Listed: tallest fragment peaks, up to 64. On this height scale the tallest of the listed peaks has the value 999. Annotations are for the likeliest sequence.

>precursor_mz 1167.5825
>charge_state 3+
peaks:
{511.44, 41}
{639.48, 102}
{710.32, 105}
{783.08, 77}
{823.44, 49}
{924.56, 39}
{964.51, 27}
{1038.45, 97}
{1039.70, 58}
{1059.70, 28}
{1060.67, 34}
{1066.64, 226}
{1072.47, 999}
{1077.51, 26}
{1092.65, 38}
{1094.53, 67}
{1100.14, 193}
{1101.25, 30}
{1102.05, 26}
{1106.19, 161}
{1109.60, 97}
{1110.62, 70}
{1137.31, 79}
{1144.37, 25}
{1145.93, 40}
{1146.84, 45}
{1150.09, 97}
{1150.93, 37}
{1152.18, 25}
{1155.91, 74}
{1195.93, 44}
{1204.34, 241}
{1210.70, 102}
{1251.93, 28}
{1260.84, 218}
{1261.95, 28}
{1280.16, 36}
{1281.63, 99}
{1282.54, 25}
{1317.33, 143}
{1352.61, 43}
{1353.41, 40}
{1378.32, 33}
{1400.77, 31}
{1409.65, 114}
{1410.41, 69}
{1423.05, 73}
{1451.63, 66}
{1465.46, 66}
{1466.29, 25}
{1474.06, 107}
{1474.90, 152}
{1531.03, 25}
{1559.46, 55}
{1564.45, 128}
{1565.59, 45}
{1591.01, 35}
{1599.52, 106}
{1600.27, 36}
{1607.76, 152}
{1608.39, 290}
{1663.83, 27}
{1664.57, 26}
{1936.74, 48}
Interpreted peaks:
y5	511.44
y7 +GA	639.48
y8 +A	710.32
y9 +L	823.44
y10 +T	924.56
y11 +N	1038.45
y12 +A	1109.60
y13 +T	1210.70
y14 +A	1281.63
y17²⁺ +LGL	783.08
y24²⁺	1204.34
y25²⁺ +I	1260.84
y26²⁺ +I	1317.33
y27²⁺ +A	1352.61
y28²⁺ +N	1409.65
y29²⁺ +E	1474.06
y30²⁺ +I	1531.03
y31²⁺ +G	1559.46
y32²⁺ +P	1607.76
y32³⁺	1072.47
y33³⁺ +T	1106.19
b11	1094.53
b18	1936.74
b22²⁺	1145.93
b31²⁺	1564.45
b34²⁺ +AGA	1663.83
y28-H2O²⁺	1400.77
b10-NH3	964.51
b11-NH3	1077.51
b25-H2O²⁺	1280.16
b32²⁺ or y32-NH3²⁺	1599.52
Peptide: ANTPGIENAIISTHC(+57.02)QNDLGLATANTLAGAHAGAR
Probability: 99%
Calculated monoisotopic mass: 3499.7226 Da | Mass error: +0.9 ppm | Cleavages seen: 22 of 34 | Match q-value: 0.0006 | Measured neutral mass: 3499.726 Da | Stretches of unproven order: A1-N2, S12-D18, L19-L21, G29-A30, A32-A34

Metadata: Origin (species): Oryza sativa. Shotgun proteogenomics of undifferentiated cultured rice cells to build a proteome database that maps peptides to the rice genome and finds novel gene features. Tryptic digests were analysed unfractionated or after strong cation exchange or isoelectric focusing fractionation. Sample details: material: undifferentiated cultured cells; extract: tryptic digest; fraction: IEF fraction 4. Protein digestion was performed with trypsin. Mass spectrometer used: LTQ Orbitrap. Fragments were measured at unit resolution, so match them within 0.5 m/z.